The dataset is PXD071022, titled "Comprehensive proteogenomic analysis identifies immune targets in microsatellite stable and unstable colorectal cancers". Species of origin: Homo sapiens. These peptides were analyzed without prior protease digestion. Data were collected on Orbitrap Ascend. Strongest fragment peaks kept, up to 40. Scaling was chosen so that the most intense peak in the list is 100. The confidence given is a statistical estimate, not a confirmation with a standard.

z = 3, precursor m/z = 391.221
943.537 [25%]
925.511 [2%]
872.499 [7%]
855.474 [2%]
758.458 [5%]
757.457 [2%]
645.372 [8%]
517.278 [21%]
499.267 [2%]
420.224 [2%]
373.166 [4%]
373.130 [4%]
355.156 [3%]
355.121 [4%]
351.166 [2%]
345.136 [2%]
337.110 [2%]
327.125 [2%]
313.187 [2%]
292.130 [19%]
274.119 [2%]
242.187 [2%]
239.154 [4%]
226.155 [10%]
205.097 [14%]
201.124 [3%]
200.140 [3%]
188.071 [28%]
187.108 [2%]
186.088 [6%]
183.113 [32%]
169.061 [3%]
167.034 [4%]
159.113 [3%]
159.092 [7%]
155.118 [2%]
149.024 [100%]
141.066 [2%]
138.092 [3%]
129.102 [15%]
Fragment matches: y1 +W at 205.097, y2 +S at 292.130, y3 +K at 420.224, y4 +P at 517.278, y5 +K at 645.372, y6 +L at 758.458, y7 +N at 872.499, y8 +A at 943.537, y2-H2O at 274.119, y4-H2O at 499.267, y7-NH3 at 855.474, a2 at 201.124, internal-PKS at 313.187, W immonium at 159.092
Leading candidate: EVANLKPKSW, 99%
Modified residues: none
Chemical formula: C54H86N14O15
Share of listed intensity explained: 33%
Cleavages seen: 8 of 9
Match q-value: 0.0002
Protein match: Transcription elongation factor SPT5 (SUPT5H, O00267)
Protein positions: 269-278
Precursor neutral mass: 1170.641 Da